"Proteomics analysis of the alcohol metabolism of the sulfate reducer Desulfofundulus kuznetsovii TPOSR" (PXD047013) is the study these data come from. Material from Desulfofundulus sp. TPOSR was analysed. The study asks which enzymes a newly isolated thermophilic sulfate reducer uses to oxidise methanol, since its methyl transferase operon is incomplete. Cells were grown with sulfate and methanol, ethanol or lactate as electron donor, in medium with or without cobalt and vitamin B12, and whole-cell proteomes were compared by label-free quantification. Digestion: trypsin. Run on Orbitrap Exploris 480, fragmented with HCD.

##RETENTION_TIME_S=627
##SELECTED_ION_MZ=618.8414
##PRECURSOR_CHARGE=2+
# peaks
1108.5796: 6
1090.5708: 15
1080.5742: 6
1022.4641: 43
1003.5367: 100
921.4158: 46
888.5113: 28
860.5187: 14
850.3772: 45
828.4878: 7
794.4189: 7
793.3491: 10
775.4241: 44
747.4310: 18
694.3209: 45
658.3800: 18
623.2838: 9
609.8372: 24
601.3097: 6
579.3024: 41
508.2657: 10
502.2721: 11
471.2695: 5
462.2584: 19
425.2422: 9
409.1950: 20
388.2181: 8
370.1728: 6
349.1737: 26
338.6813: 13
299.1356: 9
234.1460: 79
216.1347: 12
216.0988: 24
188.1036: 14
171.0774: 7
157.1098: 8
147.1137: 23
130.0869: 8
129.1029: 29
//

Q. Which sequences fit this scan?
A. RHDVAPVLDSK
Certainty: confident, 99%

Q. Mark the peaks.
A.
m/z 1003.5367: b9
m/z 234.1460: y2
m/z 775.4241: b7
m/z 579.3024: b5
m/z 129.1029: y1-H2O
m/z 888.5113: b8
m/z 349.1737: y3
m/z 609.8372: precursor-H2O²⁺
m/z 147.1137: y1
m/z 409.1950: b3
m/z 462.2584: y4
m/z 747.4310: a7
m/z 658.3800: y6
m/z 1090.5708: b10
m/z 860.5187: a8
m/z 338.6813: b6²⁺
m/z 216.1347: y2-H2O
m/z 502.2721: b9²⁺
m/z 508.2657: b4
m/z 425.2422: int(PVLD)
m/z 388.2181: b7²⁺
m/z 130.0869: y1-NH3
m/z 828.4878: y8
m/z 1080.5742: y10

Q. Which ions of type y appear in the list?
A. y1, y2, y3, y4, y6, y8 and y10.